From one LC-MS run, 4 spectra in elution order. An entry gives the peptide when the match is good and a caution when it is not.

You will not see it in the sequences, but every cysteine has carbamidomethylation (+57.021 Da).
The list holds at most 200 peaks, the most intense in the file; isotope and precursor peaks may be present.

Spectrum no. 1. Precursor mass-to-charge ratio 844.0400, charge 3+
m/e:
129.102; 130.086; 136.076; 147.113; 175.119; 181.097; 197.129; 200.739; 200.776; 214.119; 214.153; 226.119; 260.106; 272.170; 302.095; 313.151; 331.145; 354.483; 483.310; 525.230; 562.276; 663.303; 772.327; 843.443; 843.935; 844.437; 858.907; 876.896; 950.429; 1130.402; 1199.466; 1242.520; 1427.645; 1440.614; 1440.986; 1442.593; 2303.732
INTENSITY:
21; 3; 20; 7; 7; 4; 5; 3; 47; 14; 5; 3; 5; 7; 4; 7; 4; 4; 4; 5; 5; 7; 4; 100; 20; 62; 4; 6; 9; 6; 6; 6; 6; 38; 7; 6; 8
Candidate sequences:
* AAAMGYPDPTNPTYEATTDSYHR via the M+1 peak (high, 90%)
Explained peaks:
1440.614 → y12
136.076 → immonium Y
214.119 → b3
950.429 → y8
663.303 → y11-H2O++
313.151 → int PTN
175.119 → y1
876.896 → y15++
1242.520 → y10
260.106 → int AMG
525.230 → int PDPTN
562.276 → y4
331.145 → int AAMG

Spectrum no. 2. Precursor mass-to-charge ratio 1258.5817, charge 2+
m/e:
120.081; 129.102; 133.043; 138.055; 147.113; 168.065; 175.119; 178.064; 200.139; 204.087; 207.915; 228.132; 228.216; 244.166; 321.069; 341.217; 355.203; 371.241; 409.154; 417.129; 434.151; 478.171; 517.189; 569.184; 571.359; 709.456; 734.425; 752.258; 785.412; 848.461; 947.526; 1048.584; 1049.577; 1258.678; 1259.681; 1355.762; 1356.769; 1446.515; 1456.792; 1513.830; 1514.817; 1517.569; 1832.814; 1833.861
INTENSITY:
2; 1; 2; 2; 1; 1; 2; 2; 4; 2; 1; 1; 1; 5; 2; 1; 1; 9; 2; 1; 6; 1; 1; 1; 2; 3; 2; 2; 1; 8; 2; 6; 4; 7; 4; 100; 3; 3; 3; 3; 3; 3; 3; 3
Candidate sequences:
* TFCCLCCGTPPLTVNYSLPVR via the M+1 peak (very high, 99%)
Explained peaks:
1355.762 → y12
371.241 → y3
848.461 → y7
1048.584 → y9
434.151 → int CCL
1356.769 → y12 13C
1456.792 → y13
1833.861 → y16
1513.830 → y14
947.526 → y8
133.043 → immonium C(cam)
321.069 → int CC
175.119 → y1
734.425 → y6
571.359 → y5
409.154 → b3
120.081 → immonium F
569.184 → b4

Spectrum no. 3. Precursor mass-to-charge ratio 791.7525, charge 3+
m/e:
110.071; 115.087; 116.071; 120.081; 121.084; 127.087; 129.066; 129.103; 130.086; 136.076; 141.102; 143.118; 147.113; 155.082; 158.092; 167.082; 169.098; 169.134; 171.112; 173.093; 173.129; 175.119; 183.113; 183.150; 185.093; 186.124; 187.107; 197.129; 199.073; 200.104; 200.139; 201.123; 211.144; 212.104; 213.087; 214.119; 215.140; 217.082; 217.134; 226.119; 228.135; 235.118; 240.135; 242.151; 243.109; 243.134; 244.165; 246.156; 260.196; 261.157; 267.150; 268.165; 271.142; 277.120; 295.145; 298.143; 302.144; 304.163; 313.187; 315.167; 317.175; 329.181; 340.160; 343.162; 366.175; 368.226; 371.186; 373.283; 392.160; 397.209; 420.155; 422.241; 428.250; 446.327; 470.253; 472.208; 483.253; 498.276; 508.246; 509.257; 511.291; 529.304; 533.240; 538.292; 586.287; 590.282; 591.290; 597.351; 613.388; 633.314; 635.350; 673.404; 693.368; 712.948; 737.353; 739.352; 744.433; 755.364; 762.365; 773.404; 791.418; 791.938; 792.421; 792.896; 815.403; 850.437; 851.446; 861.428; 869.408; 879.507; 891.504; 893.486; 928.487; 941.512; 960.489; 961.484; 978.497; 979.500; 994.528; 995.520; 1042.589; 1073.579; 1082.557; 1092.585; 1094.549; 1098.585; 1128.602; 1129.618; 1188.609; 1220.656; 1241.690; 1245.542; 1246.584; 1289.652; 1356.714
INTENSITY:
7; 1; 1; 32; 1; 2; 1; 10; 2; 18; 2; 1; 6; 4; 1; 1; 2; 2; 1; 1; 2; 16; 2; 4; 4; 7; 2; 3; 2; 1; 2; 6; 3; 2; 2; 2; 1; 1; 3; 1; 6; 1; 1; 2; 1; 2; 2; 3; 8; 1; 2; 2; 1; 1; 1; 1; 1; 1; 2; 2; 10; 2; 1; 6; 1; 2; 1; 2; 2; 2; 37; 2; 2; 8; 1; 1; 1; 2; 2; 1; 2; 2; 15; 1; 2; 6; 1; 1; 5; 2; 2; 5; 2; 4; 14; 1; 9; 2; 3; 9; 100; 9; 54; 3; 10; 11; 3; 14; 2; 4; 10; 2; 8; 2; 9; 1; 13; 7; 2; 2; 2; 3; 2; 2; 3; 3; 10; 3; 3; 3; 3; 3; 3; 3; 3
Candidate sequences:
* VTNLTPNQAAAQAIQLFSQEAR via the M+2 peak (high, 85%)
* none of these (very low, 15%)
Explained peaks:
120.081 → immonium F
175.119 → y1
737.353 → y6
978.497 → y8
850.437 → y7
960.489 → y8-H2O
979.500 → y8 13C
590.282 → y5
201.123 → b2
1073.579 → y9-H2O
246.156 → y2
851.446 → y7 13C
183.113 → b2-H2O
315.167 → b3
313.187 → int QAI
214.119 → int AAA
173.129 → a2
511.291 → b5-H2O
329.181 → int TNL
529.304 → b5
428.250 → b4
340.160 → int PNQ
271.142 → int QAA
158.092 → y1-NH3
298.143 → b3-NH3
591.290 → y5 13C
961.484 → y8-H2O 13C
121.084 → immonium F 13C

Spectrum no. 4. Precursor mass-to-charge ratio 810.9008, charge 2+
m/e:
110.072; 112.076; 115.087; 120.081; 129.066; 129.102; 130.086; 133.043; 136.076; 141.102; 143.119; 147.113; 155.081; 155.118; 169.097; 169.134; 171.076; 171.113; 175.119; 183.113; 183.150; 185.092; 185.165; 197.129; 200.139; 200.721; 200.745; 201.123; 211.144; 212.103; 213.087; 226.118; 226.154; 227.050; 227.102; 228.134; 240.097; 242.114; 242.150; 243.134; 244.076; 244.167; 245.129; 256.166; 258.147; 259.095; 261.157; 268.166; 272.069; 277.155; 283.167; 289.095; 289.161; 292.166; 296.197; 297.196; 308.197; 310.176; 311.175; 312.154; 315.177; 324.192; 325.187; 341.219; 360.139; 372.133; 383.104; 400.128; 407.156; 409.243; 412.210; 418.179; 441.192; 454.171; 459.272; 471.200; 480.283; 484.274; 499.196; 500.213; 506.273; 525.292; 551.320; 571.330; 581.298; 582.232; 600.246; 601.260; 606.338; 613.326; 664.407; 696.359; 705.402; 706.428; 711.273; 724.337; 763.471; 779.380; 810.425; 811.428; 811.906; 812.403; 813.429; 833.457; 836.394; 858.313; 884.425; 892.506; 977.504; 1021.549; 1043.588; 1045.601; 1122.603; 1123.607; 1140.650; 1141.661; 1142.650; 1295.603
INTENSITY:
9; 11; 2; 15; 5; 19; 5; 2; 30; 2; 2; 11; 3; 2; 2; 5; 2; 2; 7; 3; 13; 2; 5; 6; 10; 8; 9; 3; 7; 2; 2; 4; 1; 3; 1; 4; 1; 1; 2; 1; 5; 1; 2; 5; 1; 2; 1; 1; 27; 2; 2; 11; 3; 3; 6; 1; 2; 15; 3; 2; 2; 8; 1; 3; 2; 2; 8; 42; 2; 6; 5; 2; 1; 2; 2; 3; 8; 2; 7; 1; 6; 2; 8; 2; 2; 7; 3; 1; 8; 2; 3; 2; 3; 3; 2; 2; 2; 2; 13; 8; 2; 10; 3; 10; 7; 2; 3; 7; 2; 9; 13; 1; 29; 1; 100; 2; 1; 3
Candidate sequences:
* CQQ(-nh3)VTEEVLAAVYK (moderate, 65%)
* CQ(-nh3)QVTEEVLAAVYK (very low, 5%)
* none of these (very low, 30%)
The fragments leave the site open.
Explained peaks, taking the likeliest candidate:
400.128 → b3
136.076 → immonium Y
1122.603 → y10
272.069 → b2-NH3
129.102 → y1-H2O
310.176 → y2
289.095 → b2
147.113 → y1
1021.549 → y9
383.104 → b3-NH3
551.320 → y5
480.283 → y4
892.506 → y8
582.232 → b5-H2O
499.196 → b4
409.243 → y3
130.086 → y1-NH3
256.166 → int LAA
471.200 → a4
600.246 → b5
292.166 → y2-H2O
664.407 → y6
360.139 → int TEE
133.043 → a1
711.273 → b6-H2O
763.471 → y7
312.154 → int Q(-nh3)VT
372.133 → a3
242.150 → int AAV
1123.607 → y10 13C

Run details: The sample under study is from Apis mellifera. The digesting enzyme was trypsin. For these measurements the instrument was Q Exactive.